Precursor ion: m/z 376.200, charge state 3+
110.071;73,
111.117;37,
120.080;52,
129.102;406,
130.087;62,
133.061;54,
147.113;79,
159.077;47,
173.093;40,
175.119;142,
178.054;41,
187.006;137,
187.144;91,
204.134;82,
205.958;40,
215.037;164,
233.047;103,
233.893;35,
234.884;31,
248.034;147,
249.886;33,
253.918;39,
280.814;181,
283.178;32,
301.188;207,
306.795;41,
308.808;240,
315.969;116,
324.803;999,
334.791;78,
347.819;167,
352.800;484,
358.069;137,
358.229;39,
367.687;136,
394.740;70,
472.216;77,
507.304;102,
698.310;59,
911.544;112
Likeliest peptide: DAREPEKPGK (90%)
Calculated monoisotopic mass: 1125.5778 Da
Annotated peaks:
110.071;73 [?],
111.117;37 [?],
120.080;52 [?],
129.102;406 [y1-H2O],
130.087;62 [y1-NH3],
133.061;54 [?],
147.113;79 [y1],
159.077;47 [a2],
173.093;40 [?],
175.119;142 [?],
178.054;41 [?],
187.006;137 [?],
187.144;91 [?],
204.134;82 [y2],
205.958;40 [?],
215.037;164 [?],
233.047;103 [?],
233.893;35 [?],
234.884;31 [?],
248.034;147 [?],
249.886;33 [?],
253.918;39 [?],
280.814;181 [?],
283.178;32 [y3-H2O],
301.188;207 [y3],
306.795;41 [?],
308.808;240 [?],
315.969;116 [?],
324.803;999 [?],
334.791;78 [?],
347.819;167 [?],
352.800;484 [?],
358.069;137 [?],
358.229;39 [?],
367.687;136 [?],
394.740;70 [?],
472.216;77 [b4],
507.304;102 [?],
698.310;59 [b6],
911.544;112 [?]

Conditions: Proteolysis was carried out with trypsin. Spectrometer: Orbitrap Fusion. Where isotope peaks gave a fragment's charge, it was converted to its singly charged m/z.